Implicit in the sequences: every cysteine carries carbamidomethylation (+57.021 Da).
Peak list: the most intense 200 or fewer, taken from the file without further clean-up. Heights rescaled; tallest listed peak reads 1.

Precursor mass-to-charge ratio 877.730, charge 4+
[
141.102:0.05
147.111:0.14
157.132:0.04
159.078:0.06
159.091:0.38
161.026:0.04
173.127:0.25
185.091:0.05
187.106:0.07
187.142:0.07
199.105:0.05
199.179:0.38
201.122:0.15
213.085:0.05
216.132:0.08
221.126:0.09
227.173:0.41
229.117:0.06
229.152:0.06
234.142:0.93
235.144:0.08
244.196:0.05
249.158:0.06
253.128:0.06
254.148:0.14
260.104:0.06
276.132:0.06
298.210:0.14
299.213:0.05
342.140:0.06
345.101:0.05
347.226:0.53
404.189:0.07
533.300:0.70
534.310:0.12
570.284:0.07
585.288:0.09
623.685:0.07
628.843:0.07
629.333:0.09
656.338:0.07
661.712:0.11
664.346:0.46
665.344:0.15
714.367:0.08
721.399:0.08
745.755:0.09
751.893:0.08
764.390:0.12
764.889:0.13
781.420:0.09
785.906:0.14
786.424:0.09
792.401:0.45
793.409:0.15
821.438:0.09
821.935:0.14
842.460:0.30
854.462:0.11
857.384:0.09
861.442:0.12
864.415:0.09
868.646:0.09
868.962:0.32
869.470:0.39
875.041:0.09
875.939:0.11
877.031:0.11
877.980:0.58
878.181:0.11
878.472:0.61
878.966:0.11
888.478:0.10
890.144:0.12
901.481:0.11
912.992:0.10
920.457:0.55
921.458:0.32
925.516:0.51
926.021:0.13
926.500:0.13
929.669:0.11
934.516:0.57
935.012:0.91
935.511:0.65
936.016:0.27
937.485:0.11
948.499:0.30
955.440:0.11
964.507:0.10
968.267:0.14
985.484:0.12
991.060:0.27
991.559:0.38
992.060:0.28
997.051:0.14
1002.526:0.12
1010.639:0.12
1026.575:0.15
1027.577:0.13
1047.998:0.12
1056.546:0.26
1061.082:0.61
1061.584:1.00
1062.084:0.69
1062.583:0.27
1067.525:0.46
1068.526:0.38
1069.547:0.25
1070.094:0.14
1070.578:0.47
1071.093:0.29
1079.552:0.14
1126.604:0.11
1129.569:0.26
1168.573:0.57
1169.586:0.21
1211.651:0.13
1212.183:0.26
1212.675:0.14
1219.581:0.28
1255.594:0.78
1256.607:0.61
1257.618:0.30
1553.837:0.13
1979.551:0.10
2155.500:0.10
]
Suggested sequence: IIAPPERKYSVWIGGSILASLSTFQQMWISK via the M+1 peak
Probability correct: 90%
PTMs: none
Monoisotopic mass: 3505.8796 Da
Backbone bonds with an ion: 16 of 30
Precursor neutral mass: 3506.891 Da (M+1 peak)
Stretches of unproven order: P4-I17
Identified fragments:
| m/z | ion |
|---|---|
| 147.111 | y1 |
| 159.091 | W immonium |
| 173.127 | internal-SI-CO |
| 187.106 | internal-SV |
| 199.179 | a2 |
| 201.122 | internal-SI |
| 216.132 | y2-H2O |
| 227.173 | b2 |
| 234.142 | y2 |
| 235.144 | y2+i |
| 260.104 | internal-QM |
| 276.132 | internal-FQ |
| 298.210 | b3 |
| 299.213 | b3+i |
| 347.226 | y3 |
| 404.189 | internal-FQQ |
| 533.300 | y4 |
| 664.346 | y5 |
| 665.344 | y5+i |
| 792.401 | y6 |
| 793.409 | y6+i |
| 868.962 | b16-H2O²⁺ |
| 869.470 | b16-NH3²⁺ |
| 920.457 | y7 |
| 921.458 | y7+i |
| 925.516 | b17-H2O²⁺ |
| 926.021 | b17-H2O²⁺+i |
| 934.516 | b17²⁺ |
| 935.012 | b17²⁺+i |
| 935.511 | b17²⁺+2i |
| 936.016 | b17²⁺+3i |
| 991.060 | b18²⁺ |
| 991.559 | b18²⁺+i |
| 992.060 | b18²⁺+2i |
| 1026.575 | b19²⁺ |
| 1061.082 | b20-H2O²⁺ |
| 1061.584 | b20-NH3²⁺ |
| 1062.084 | b20-NH3²⁺+i |
| 1062.583 | b20-NH3²⁺+2i |
| 1067.525 | y8 |
| 1068.526 | y8+i |
| 1070.094 | b20²⁺ |
| 1168.573 | y9 |
| 1169.586 | y9+i |
| 1255.594 | y10 |
| 1256.607 | y10+i |
| 1257.618 | y10+2i |

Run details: The analysed material came from Homo sapiens. Sample conditions: strain: HEK293T; material: virus-like particles; genotype: GAG-MYD88 bait. Enzymatic digestion was performed using trypsin. How were the ions fragmented? By HCD.